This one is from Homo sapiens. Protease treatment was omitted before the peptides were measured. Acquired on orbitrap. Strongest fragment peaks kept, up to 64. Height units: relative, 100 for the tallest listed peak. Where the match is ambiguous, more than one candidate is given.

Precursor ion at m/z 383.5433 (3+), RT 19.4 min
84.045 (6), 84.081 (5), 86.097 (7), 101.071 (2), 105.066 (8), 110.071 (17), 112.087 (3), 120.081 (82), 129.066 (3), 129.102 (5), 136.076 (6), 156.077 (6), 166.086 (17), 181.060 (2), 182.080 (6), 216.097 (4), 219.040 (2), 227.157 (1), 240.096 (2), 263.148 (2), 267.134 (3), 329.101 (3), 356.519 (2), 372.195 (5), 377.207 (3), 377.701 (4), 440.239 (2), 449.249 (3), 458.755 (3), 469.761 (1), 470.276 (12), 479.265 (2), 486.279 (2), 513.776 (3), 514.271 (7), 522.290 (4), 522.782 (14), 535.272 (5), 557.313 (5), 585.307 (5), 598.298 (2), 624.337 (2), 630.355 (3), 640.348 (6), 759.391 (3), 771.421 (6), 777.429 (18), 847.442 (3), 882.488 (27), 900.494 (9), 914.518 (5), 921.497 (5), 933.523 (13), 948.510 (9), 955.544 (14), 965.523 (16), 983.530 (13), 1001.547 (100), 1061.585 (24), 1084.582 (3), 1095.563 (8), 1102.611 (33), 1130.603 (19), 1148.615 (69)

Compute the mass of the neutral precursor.
Applying (m/z − 1.00728) × 3 yields 1147.608 Da.

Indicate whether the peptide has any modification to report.
Nope.

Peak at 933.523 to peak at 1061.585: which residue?
Observed difference: 128.062. Matching residue: glutamine (Q). Residue mass: 128.059.

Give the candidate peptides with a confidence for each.
  SQRPERKTF (99%)

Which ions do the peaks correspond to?
166.086 → y1
267.134 → y2
777.429 → y6
933.523 → y7
1061.585 → y8
216.097 → b2
372.195 → b3
598.298 → b5
377.701 → b6++
882.488 → b7
983.530 → b8
458.755 → y7-NH3++
522.290 → y8-H2O++
522.782 → y8-NH3++
965.523 → b8-H2O
955.544 → a8
1148.615 → prec
84.045 → E-H2O immonium
84.081 → K-NH3 immonium
101.071 → Q immonium
112.087 → R-NH3 immonium
120.081 → F immonium